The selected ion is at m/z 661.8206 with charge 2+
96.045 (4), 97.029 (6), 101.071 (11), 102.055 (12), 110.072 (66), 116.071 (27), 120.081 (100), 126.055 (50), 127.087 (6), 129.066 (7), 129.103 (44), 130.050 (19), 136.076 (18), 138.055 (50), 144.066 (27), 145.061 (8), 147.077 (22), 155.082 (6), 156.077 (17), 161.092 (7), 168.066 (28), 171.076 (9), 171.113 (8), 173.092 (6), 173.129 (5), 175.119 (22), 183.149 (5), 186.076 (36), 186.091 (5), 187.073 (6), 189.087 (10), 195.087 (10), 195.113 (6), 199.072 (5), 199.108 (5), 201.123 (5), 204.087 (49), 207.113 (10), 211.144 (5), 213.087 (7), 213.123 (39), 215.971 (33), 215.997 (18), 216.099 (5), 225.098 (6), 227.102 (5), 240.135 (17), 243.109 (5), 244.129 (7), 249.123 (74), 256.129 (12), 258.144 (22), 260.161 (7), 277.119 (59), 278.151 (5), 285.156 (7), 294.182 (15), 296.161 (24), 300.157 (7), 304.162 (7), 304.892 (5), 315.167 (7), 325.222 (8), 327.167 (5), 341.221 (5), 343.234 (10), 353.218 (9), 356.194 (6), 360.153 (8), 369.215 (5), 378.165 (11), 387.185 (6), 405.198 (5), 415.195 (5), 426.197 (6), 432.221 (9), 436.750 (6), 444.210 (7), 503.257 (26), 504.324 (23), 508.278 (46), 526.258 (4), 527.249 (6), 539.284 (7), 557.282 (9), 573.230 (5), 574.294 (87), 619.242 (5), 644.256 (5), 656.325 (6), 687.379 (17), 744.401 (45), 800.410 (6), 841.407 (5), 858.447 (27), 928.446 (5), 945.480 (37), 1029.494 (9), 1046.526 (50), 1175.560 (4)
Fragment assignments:
y1 +R 175.119
y2 +E 304.162
y3 +Q 432.221
y4 +A 503.257
y5 +A 574.294
y6 +I 687.379
y7 +G 744.401
y8 +N 858.447
y9 +S 945.480
y10 +T 1046.526
y11 +E 1175.560
b2 +FE 277.119
b3 +T 378.165
y3-NH3 415.195
y9-NH3 928.446
y10-NH3 1029.494
b3-H2O 360.153
b6-NH3 619.242
a2 249.123
internal NGI 285.156
internal NGIA 356.194
imm. Q 101.071
imm. E 102.055
imm. F 120.081
Proposed peptides:
1. FETSNGIAAQER | very high
PTMs: none
Chemical formula: C55H87N17O21
Theoretical neutral mass: 1321.6262 Da
Backbone bonds with an ion: 11 of 11
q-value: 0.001
Source protein: Pupal cuticle protein Edg-78E (HERILL_LOCUS13174, A0A7R8Z2D0)
Position in protein: 47-58
Residues the ladder does not order: none

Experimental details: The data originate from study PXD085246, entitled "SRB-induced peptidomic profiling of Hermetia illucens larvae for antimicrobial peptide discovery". The sample derives from Hermetia illucens. Sample conditions: material: whole larvae; time: fifth-instar larvae, 24 h after challenge; treatment: untreated control; extract: 8 M urea lysate, ultrafiltration filtrate (peptides). Which protease was used? None; the peptides were measured undigested. The fragmentation method was HCD, and the measurements were made on Q Exactive HF-X.